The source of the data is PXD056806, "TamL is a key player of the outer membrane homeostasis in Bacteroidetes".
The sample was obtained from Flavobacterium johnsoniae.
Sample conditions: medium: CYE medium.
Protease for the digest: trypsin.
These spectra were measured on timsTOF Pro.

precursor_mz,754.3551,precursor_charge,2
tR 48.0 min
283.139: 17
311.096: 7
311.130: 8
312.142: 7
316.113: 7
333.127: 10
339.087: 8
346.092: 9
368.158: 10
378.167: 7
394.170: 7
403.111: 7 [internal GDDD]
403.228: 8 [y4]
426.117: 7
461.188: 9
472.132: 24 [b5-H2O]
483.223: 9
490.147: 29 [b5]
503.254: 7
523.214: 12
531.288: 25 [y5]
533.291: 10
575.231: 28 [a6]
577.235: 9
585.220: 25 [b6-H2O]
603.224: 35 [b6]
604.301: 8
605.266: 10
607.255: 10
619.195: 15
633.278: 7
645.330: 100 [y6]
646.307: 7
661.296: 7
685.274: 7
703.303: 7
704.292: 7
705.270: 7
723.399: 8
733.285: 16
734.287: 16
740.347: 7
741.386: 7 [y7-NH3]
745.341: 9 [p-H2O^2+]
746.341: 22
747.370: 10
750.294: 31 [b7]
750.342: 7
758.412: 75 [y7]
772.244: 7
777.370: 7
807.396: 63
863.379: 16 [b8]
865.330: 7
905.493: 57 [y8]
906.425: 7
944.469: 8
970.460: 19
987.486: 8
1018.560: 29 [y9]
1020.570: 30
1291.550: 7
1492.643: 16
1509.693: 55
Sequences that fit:
1. SGDDDLFINQAANK - strong, 90%
Mods: none
Molecular formula: C63H98N18O25
Calculated monoisotopic mass: 1506.6951 Da
Mass error: +0.4 ppm
Share of listed intensity explained: 47%
Bond coverage: 6 of 13
Precursor neutral mass: 1506.696 Da